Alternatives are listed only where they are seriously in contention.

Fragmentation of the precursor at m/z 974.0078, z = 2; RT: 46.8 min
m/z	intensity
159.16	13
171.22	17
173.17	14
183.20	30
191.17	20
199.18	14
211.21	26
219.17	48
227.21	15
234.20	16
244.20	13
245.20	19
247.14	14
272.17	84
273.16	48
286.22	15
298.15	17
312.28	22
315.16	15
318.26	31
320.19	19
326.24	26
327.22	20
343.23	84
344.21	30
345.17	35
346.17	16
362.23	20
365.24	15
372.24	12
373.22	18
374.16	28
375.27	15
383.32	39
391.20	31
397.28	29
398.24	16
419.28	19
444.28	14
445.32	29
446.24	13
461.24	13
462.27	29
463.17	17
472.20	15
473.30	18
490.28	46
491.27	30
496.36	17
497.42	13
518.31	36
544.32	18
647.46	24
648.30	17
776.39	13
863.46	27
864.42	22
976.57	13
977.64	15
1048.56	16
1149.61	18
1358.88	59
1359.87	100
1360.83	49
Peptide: GDVAFVPLTALSEEGVQSK
Confidence: 99%
Calculated monoisotopic mass: 1945.9997 Da; Precursor mass error: +0.7 ppm; Explained intensity: 32%; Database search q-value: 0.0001; Organism: Apis mellifera; Measured neutral mass: 1946.001 Da
Matched peaks:
| m/z | ion |
|---|---|
| 234.20 | y2 |
| 362.23 | y3 |
| 461.24 | y4 |
| 518.31 | y5 |
| 647.46 | y6 |
| 776.39 | y7 |
| 863.46 | y8 |
| 976.57 | y9 |
| 1358.88 | y13 |
| 173.17 | b2 |
| 272.17 | b3 |
| 343.23 | b4 |
| 490.28 | b5 |
| 444.28 | y4-NH3 |
| 472.20 | b5-H2O |
| 244.20 | a3 |
| 315.16 | a4 |
| 462.27 | a5 |

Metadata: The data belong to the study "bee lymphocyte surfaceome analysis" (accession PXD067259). Source species: Apis mellifera. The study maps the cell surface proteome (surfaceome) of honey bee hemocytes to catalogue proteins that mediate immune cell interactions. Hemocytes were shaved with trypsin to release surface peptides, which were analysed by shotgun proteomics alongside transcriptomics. Conditions of this sample: material: hemocytes; extract: cell-surface tryptic shaving peptides. Peptides were produced with trypsin as the protease. Mass spectrometer: Orbitrap Exploris 240. Fragmentation method: HCD. Fragment m/z values are accurate only to about 0.5.